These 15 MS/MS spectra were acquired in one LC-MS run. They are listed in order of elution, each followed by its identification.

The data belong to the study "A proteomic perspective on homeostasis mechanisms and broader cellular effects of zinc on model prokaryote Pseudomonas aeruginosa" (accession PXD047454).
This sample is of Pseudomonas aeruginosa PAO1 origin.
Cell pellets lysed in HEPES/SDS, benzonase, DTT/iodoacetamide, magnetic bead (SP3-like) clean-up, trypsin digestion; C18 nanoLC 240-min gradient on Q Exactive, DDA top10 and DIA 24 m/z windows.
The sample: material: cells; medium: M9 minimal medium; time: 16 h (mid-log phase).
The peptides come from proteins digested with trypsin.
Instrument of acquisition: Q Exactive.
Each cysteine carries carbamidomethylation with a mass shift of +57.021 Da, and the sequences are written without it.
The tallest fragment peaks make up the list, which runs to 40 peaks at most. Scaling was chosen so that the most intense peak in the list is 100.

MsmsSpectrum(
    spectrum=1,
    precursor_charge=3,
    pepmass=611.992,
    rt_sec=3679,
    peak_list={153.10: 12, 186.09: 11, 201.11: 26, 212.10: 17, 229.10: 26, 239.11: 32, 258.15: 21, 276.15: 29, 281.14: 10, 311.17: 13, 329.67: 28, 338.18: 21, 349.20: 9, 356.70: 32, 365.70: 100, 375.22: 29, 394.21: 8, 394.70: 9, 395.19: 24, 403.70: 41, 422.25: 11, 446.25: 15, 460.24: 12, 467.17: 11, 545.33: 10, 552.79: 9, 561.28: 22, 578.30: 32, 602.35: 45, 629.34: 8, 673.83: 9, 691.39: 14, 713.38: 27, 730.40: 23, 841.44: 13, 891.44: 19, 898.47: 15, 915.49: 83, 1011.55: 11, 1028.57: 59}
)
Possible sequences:
1. HTKPNPMLGQQGGIVEK - confident
Matched intensity: 90%; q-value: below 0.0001; Protein's organism: Pseudomonas aeruginosa; Order taken from the database: H1-T2, K3-N5, G9-Q10, E16-K17
Matched peaks:
y2 276.15
y3 375.22
y5 545.33
y6 602.35
y7 730.40
y7²⁺ 365.70
y9 915.49
y10 1028.57
b2 239.11
b5 578.30
b6²⁺ 338.18
b7²⁺ 403.70
b8²⁺ 460.24
b10²⁺ 552.79
b13²⁺ 673.83
y2-H2O 258.15
y7-NH3 713.38
y7-H2O²⁺ 356.70
y8-NH3 841.44
y9-NH3 898.47
y10-NH3 1011.55
b3-H2O 349.20
b4-H2O 446.25
b5-NH3 561.28
b5-NH3²⁺ 281.14
b6-NH3²⁺ 329.67
b7-H2O²⁺ 394.70
b7-NH3²⁺ 395.19
int(GQ) 186.09
int(PM-CO) 201.11
int(PN) 212.10
int(PM) 229.10

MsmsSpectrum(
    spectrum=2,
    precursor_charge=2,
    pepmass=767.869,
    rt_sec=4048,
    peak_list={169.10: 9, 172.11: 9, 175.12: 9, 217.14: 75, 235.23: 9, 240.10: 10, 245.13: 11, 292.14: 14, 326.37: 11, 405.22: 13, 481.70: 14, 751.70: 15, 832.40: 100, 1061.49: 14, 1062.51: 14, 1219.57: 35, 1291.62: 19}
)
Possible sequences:
1. MIAGTTQPTCGEIR - probable
Matched intensity: 60%; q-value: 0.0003; Protein's organism: Pseudomonas aeruginosa; Order taken from the database: M1-I2, G4-Q7, P8-I13
Matched peaks:
y1 175.12
y7 832.40
y11 1219.57
b2 245.13
a2 217.14

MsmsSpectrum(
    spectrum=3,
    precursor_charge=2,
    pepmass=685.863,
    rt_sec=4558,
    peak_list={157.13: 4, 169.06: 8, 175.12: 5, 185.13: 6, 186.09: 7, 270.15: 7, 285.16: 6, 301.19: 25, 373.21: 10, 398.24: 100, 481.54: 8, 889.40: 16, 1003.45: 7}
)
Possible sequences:
1. GQTETEITLPPGK - probable
Matched intensity: 67%; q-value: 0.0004; Protein's organism: Pseudomonas aeruginosa; Order taken from the database: G1-Q2, T3-L9, P11-K13
Matched peaks:
y3 301.19
y4 398.24
b2 186.09
b2-NH3 169.06

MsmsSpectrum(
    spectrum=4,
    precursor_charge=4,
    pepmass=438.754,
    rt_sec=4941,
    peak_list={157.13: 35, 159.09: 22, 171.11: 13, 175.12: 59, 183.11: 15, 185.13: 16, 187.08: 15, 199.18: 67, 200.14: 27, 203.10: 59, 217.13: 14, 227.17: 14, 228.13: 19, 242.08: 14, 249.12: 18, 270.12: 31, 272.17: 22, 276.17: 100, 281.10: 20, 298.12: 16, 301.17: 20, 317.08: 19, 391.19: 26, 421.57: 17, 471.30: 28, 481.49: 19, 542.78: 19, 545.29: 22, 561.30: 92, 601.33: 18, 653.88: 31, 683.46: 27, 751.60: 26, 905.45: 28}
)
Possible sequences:
1. HVSKVFPSLRDTLPR - probable
Matched intensity: 22%; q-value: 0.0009; Protein's organism: Pseudomonas aeruginosa; Order taken from the database: H1-V5, F6-R10, D11-L13
Matched peaks:
y1 175.12
y2 272.17
y5 601.33
y5²⁺ 301.17
b5²⁺ 276.17

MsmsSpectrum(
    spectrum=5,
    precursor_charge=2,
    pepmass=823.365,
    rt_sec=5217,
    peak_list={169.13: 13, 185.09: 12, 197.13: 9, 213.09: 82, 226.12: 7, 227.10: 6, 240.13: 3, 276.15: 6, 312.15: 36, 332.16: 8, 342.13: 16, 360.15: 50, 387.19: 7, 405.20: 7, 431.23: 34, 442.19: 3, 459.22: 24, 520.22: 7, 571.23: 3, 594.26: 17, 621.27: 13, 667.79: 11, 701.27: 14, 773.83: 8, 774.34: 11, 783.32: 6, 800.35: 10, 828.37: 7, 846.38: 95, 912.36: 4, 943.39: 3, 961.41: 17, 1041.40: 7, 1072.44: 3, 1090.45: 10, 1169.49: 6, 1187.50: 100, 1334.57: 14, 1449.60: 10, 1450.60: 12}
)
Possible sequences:
1. VPDFPEDPQTDEEK - confident
Matched intensity: 96%; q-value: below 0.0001; Protein's organism: Pseudomonas aeruginosa; Order taken from the database: P8-Q9, E13-K14
Matched peaks:
y2 276.15
y3 405.20
y4 520.22
y5 621.27
y7 846.38
y8 961.41
y9 1090.45
y10 1187.50
y10²⁺ 594.26
y11 1334.57
y11²⁺ 667.79
y12 1449.60
y13²⁺ 773.83
b2 197.13
b3 312.15
b4 459.22
b7 800.35
y3-H2O 387.19
y7-H2O 828.37
y8-H2O 943.39
y9-H2O 1072.44
y10-H2O 1169.49
a2 169.13
a4 431.23
int(PD-CO) 185.09
int(PD) 213.09
int(PQ) 226.12
int(PE) 227.10
int(PED) 342.13
int(PDF) 360.15
int(DPQT) 442.19
int(PQTDE) 571.23
int(PDFPED) 701.27
y13²⁺ iso1 774.34
y12 iso1 1450.60

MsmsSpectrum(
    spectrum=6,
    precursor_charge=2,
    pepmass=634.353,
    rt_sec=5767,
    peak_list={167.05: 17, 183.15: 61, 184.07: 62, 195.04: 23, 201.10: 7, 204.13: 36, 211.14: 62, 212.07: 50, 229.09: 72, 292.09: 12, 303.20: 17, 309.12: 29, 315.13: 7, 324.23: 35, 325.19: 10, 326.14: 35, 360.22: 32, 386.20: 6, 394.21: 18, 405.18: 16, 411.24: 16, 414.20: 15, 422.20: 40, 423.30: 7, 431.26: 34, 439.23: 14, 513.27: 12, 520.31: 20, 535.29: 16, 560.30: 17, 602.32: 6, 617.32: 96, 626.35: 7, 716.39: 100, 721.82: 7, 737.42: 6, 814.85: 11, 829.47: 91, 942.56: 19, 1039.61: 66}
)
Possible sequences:
1. NNPLLVGEAGVGK - confident
Matched intensity: 82%; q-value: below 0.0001; Protein's organism: Pseudomonas aeruginosa; Order taken from the database: G12-K13
Matched peaks:
y2 204.13
y3 303.20
y4 360.22
y5 431.26
y6 560.30
y7 617.32
y8 716.39
y9 829.47
y10 942.56
y11 1039.61
y11²⁺ 520.31
b2 229.09
b3 326.14
b4 439.23
b2-NH3 212.07
b3-NH3 309.12
b4-NH3 422.20
b5-NH3 535.29
a2 201.10
a4 411.24
int(PL-CO) 183.15
int(PL) 211.14
int(GEAG) 315.13
int(PLL) 324.23
int(NPL) 325.19
int(PLLV) 423.30

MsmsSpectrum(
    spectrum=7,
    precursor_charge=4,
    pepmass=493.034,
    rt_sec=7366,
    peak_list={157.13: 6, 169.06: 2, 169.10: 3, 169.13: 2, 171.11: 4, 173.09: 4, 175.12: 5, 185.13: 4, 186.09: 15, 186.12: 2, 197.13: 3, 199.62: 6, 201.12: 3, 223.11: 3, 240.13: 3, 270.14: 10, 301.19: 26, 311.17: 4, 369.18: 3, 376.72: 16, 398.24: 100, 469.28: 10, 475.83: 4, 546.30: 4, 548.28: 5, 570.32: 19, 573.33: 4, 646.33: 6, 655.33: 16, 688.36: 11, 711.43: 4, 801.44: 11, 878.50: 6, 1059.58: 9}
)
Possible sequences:
1. ANVTKPVVSYIAGVTAPPGK - probable
Matched intensity: 70%; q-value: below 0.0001; Protein's organism: Pseudomonas aeruginosa; Order taken from the database: A1-N2, V3-Y10, I11-V14, P18-K20
Matched peaks:
y3 301.19
y4 398.24
y4²⁺ 199.62
y5 469.28
y6 570.32
b2 186.09
b10 1059.58
y2-H2O 186.12
b2-NH3 169.06
b4-NH3 369.18
b9-H2O 878.50
int(IA-CO) 157.13
int(AP) 169.10
int(PV-CO) 169.13
int(TA) 173.09
int(IA) 185.13
int(PV) 197.13
int(VT) 201.12
int(TAP) 270.14

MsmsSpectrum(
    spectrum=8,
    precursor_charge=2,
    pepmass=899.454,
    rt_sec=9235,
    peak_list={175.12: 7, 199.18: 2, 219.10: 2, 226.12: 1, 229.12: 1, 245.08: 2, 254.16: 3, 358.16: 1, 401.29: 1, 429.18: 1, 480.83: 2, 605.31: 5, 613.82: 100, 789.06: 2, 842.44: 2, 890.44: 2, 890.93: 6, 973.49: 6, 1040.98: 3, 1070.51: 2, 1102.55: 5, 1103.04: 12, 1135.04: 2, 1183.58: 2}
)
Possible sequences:
1. DELVDPRPWCEIIR - probable
Matched intensity: 78%; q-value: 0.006; Protein's organism: Pseudomonas aeruginosa; Order taken from the database: D1-E2, V4-D5, P6-R7, P8-E11
Matched peaks:
y1 175.12
y3 401.29
y7 973.49
y9²⁺ 613.82
b2 245.08
b3 358.16
y9-NH3²⁺ 605.31
parent-H2O²⁺ 890.44
parent-NH3²⁺ 890.93
int(PR) 254.16

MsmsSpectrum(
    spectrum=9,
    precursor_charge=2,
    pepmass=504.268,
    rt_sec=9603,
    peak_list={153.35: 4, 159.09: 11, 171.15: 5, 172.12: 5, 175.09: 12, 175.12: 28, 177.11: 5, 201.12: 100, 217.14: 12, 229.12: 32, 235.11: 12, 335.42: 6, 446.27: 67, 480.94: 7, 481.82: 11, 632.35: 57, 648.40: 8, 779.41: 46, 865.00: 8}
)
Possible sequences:
1. DLFWGTLR - confident
Matched intensity: 78%; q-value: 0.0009; Protein's organism: Pseudomonas aeruginosa; Order taken from the database: D1-L2, G5-L7
Matched peaks:
y1 175.12
y4 446.27
y5 632.35
y6 779.41
b2 229.12
a2 201.12
Imm-W 159.09

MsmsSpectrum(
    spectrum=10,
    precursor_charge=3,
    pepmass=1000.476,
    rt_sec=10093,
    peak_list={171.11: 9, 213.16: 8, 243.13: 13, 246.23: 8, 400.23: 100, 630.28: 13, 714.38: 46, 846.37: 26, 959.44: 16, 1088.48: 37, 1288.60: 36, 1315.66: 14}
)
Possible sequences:
1. LGSESDADHLSSLTQGLSLEITDDDPAGR - probable
Matched intensity: 69%; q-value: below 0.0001; Protein's organism: Pseudomonas aeruginosa; Order taken from the database: L1-G2, S3-L17, S18-L19, I21-D23, P26-R29
Matched peaks:
y4 400.23
y6 630.28
y9 959.44
y10 1088.48
y12 1288.60
b2 171.11
int(LE) 243.13

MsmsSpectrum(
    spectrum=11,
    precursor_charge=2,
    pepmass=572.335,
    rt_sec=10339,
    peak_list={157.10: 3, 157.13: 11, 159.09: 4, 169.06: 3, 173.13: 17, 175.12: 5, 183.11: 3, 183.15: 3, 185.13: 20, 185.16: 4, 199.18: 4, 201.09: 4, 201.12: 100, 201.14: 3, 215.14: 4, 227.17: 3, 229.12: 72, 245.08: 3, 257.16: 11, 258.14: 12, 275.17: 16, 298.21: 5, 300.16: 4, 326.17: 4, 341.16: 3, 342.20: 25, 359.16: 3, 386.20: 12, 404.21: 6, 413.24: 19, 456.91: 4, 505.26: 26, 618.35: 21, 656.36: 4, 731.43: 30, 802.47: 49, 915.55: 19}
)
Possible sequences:
1. DLIALLTEQK - confident
Matched intensity: 87%; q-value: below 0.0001; Protein's organism: Pseudomonas aeruginosa; Order taken from the database: D1-L2, Q9-K10
Matched peaks:
y2 275.17
y3 404.21
y4 505.26
y5 618.35
y6 731.43
y7 802.47
y8 915.55
b2 229.12
b3 342.20
b4 413.24
y2-H2O 257.16
y2-NH3 258.14
y3-H2O 386.20
a2 201.12
int(IA-CO) 157.13
int(IA) 185.13
int(LI-CO) 199.18
int(LT) 215.14
int(LI) 227.17
int(LIA) 298.21
int(TEQ) 359.16

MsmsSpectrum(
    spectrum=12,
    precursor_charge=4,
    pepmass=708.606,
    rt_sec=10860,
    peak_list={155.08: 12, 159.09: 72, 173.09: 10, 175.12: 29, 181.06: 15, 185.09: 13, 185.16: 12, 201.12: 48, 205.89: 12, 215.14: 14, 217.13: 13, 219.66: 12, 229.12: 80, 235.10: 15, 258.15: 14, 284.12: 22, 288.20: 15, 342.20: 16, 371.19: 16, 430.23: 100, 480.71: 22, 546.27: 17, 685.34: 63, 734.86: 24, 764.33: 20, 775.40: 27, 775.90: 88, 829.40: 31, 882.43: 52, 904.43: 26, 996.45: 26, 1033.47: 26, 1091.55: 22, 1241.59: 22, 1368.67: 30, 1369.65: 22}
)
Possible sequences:
1. IDLYQIHWPDPLVAHEETAGELER - probable
Matched intensity: 47%; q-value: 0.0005; Protein's organism: Pseudomonas aeruginosa; Order taken from the database: I1-D2, Y4-D10, P11-V13, A14-H15, T18-E23
Matched peaks:
y1 175.12
y7 775.40
y8 904.43
y9 1033.47
y11 1241.59
y14²⁺ 775.90
b2 229.12
b3 342.20
y19-NH3²⁺ 1091.55
a2 201.12
int(TA-H2O) 155.08
int(TA) 173.09
int(AGEL) 371.19
Imm-W 159.09

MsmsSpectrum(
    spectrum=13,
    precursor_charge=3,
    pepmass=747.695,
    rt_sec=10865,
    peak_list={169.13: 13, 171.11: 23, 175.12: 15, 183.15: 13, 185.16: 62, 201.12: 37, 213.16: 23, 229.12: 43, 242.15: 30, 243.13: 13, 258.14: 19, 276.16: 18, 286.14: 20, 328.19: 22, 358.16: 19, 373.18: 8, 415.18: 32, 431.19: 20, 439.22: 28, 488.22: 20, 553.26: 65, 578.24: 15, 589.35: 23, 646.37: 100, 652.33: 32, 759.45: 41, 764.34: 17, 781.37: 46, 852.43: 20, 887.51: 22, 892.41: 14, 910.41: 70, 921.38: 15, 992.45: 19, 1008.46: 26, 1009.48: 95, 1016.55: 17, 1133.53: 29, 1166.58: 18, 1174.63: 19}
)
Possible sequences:
1. VIDGPFADFNGVVEEVNYEK - confident
Matched intensity: 60%; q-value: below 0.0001; Protein's organism: Pseudomonas aeruginosa; Order taken from the database: V1-I2, G4-G11, E19-K20
Matched peaks:
y2 276.16
y3 439.22
y4 553.26
y5 652.33
y6 781.37
y7 910.41
y8 1009.48
b2 213.16
b3 328.19
b11 1133.53
y2-H2O 258.14
y6-NH3 764.34
y7-H2O 892.41
y8-NH3 992.45
a2 185.16
int(ID-CO) 201.12
int(ID) 229.12
int(IDG) 286.14
int(VEE) 358.16
int(GPFA) 373.18
int(PFAD) 431.19

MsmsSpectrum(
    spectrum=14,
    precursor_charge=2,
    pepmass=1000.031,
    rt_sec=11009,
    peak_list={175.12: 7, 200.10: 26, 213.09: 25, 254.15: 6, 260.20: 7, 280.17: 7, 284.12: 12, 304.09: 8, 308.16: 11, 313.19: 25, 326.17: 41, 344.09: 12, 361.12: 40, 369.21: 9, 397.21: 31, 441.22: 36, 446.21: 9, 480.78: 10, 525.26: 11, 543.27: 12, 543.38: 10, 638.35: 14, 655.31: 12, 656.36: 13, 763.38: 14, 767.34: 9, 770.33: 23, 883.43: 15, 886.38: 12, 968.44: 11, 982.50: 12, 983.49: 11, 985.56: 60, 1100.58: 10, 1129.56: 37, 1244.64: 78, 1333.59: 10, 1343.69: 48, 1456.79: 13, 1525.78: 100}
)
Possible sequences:
1. ETIAQLVGSDPETDLAVLK - probable
Matched intensity: 50%; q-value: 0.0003; Protein's organism: Pseudomonas aeruginosa; Order taken from the database: E1-Q5, G8-S9, P11-D14, L15-V17, L18-K19
Matched peaks:
y2 260.20
y5 543.38
y9 985.56
y10 1100.58
y12 1244.64
y13 1343.69
y14 1456.79
b5 543.27
b6 656.36
b2-H2O 213.09
b3-H2O 326.17
b4-H2O 397.21
b5-H2O 525.26
b6-H2O 638.35
int(AQ) 200.10
int(IAQ) 313.19
Probable second peptide in the scan: DMGGLPDALFVIDVDHER [z=2] - y1 175.12, b3 304.09, b4 361.12, y3 441.22, y5 655.31, y6 770.33, y9 1129.56

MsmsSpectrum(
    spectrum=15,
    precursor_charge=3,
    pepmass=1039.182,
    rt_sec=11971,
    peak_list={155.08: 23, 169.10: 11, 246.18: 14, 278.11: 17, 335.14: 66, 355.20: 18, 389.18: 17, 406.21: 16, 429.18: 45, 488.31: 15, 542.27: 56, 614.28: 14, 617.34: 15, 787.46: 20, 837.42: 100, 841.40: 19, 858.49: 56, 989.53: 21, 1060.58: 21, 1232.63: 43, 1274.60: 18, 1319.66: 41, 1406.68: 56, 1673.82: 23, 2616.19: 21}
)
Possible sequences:
1. YNGVPAMEILGEPAPGLSSGDAMAAVEEIVK - probable
Matched intensity: 81%; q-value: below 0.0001; Protein's organism: Pseudomonas aeruginosa; Order taken from the database: Y1-N2, V4-E12, P13-A14, P15-L17, G20-D21, A25-V26, E28-I29, V30-K31
Matched peaks:
y2 246.18
y4 488.31
y5 617.34
y7 787.46
y8 858.49
y9 989.53
y10 1060.58
y12 1232.63
y13 1319.66
y14 1406.68
y17 1673.82
y17²⁺ 837.42
b2 278.11
b3 335.14
b12 1274.60
int(PG) 155.08
int(PA) 169.10
int(PGLS) 355.20
int(PAME) 429.18